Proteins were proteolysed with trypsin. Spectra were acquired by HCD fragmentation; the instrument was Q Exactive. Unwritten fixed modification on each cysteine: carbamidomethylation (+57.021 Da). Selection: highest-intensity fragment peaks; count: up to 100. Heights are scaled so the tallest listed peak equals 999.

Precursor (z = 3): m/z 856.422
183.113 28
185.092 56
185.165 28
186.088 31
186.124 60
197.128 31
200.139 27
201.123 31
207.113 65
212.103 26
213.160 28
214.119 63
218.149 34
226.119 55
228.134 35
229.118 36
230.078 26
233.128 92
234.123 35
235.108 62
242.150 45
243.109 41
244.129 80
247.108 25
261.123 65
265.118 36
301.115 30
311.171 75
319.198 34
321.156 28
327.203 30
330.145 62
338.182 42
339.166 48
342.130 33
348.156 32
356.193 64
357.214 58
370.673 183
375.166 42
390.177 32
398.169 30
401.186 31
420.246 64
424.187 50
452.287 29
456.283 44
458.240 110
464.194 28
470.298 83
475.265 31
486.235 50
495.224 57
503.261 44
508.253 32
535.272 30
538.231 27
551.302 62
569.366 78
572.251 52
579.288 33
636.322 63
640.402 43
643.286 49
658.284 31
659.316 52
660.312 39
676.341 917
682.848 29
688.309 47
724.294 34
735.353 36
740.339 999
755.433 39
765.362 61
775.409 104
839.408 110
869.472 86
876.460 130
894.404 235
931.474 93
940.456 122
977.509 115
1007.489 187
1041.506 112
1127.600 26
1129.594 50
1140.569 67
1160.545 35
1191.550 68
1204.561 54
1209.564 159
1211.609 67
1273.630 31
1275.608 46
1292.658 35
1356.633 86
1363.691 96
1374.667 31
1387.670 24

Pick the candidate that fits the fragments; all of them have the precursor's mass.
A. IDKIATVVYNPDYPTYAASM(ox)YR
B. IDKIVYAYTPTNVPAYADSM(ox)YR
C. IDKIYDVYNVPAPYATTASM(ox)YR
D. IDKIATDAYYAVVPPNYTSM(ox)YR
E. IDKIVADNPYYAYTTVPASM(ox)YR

The answer is E.

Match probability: 0.99
Peak identities:
201.12 → a2
229.12 → b2
243.11 → y3^2
301.12 → internal-ADN
321.16 → y2-NH3
338.18 → y2
357.21 → b3
370.67 → y6^2
375.17 → internal-NPY
398.17 → internal-YYA
424.19 → internal-PYY
452.29 → b4-H2O
456.28 → internal-DKIV
470.30 → b4
495.22 → internal-PYYA
508.25 → y4-CH4SO
538.23 → internal-NPYY
569.37 → b5
572.25 → y4
579.29 → y5-CH4SO
640.40 → b6
643.29 → y5
658.28 → internal-PYYAY
676.34 → y6-CH4SO
740.34 → y6
755.43 → b7
775.41 → y7-CH4SO
839.41 → y7
869.47 → b8
876.46 → y8-CH4SO
940.46 → y8
977.51 → y9-CH4SO
1041.51 → y9
1129.59 → b10
1140.57 → y10-CH4SO
1204.56 → y10
1211.61 → y11-CH4SO
1275.61 → y11
1292.66 → b11
1363.69 → b12
1374.67 → y12-CH4SO